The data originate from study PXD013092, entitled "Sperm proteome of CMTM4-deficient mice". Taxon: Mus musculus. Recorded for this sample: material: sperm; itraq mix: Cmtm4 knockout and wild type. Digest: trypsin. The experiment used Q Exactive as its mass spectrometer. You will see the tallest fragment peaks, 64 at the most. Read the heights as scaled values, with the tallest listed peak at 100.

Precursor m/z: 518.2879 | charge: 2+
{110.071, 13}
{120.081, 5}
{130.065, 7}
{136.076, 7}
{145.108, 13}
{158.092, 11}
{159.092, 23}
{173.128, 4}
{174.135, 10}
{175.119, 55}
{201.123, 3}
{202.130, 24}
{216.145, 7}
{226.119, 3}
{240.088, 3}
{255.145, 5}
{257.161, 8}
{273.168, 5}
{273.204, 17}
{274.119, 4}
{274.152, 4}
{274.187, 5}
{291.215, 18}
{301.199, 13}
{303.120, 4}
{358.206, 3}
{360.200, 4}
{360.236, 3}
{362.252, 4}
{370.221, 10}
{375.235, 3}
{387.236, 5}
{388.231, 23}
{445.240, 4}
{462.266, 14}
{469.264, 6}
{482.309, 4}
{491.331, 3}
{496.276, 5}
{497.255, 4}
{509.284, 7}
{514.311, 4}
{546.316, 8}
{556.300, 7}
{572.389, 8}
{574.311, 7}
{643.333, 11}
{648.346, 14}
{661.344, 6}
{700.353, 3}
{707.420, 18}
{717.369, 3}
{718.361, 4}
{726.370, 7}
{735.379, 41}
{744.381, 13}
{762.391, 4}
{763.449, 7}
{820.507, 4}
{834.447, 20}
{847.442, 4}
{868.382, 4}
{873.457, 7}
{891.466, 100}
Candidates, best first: {"[+144.1021]-GVSWSTVR": "confident"}
Modifications: an iTRAQ 4-plex tag on the N-terminus
Elemental formula: C43[13C]3H74N13[15N]O13
Monoisotopic mass: 1034.5631 Da
Intensity explained: 58%
Cleavages seen: 7 of 7
Protein: Dynein axonemal heavy chain 8 (Dnah8, Q91XQ0)
Protein positions: 4342-4349
Protein's organism: Mus musculus
Residues whose order the peaks leave open: none
Assigned peaks: 145.108 is whole tag; 158.092 is y1-NH3; 159.092 is immonium W; 173.128 is int. TV-CO; 174.135 is a1; 175.119 is y1; 201.123 is int. TV; 202.130 is b1; 257.161 is y2-NH3; 273.204 is a2; 274.119 is int. SW; 274.187 is y2; 301.199 is b2; 358.206 is y3-NH3; 360.236 is a3; 370.221 is b3-H2O; 375.235 is y3; 388.231 is b3; 445.240 is y4-NH3; 462.266 is y4; 509.284 is precursor-H2O²⁺; 546.316 is a4; 556.300 is b4-H2O; 574.311 is b4; 643.333 is b5-H2O; 648.346 is y5; 661.344 is b5; 717.369 is y6-H2O; 735.379 is y6; 744.381 is b6-H2O; 762.391 is b6; 834.447 is y7